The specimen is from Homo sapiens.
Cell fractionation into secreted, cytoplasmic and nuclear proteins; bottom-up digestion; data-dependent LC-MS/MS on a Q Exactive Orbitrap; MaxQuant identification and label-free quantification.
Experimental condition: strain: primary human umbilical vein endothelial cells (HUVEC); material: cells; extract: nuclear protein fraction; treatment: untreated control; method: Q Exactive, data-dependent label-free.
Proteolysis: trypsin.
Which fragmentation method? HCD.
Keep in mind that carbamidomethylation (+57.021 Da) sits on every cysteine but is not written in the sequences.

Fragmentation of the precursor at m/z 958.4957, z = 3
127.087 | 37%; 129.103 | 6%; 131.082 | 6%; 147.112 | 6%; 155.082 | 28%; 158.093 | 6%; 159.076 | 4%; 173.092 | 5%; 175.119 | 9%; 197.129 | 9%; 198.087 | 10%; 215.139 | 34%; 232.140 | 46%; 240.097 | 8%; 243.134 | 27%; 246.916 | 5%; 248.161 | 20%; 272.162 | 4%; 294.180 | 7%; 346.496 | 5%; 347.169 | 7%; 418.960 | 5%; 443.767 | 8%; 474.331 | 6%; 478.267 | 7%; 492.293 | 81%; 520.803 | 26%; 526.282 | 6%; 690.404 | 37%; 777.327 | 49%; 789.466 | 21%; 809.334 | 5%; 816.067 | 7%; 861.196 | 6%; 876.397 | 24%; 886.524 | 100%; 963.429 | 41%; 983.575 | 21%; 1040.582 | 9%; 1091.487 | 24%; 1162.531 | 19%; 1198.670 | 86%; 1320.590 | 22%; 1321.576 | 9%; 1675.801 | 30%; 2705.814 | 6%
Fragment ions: 175.119 = y1 +R; 232.140 = y2 +G; 347.169 = y3 +D; 777.327 = y7; 876.397 = y8 +V; 963.429 = y9 +S; 1091.487 = y10 +Q; 1162.531 = y11 +A; 1320.590 = y13 +GT; 1675.801 = y16 +EIL; 243.134 = b2 +(+42.01)-SL; 1198.670 = b11; 158.093 = y1-NH3; 215.139 = a2; 131.082 = int GT-CO; 155.082 = int TA-H2O; 159.076 = int GT; 173.092 = int TA; 272.162 = int GTI
Candidate: (+42.01)-SLARELSGTIKEILGTAQSVGCNVDGR
Probability correct: 90%
Modified residues: acetylation on the N-terminus
Formula: C119H205N37O43S
Theoretical neutral mass: 2872.4713 Da
Precursor mass error: -2.1 ppm
Matched intensity: 50%
Bond coverage: 11 of 26
Protein: Large ribosomal subunit protein uL11 (RPL12, P30050)
Location: 120-146
Species: Homo sapiens
Order not fixed by the main ion series: S1-L2, A3-K11, E12-L14, G15-T16, G21-V24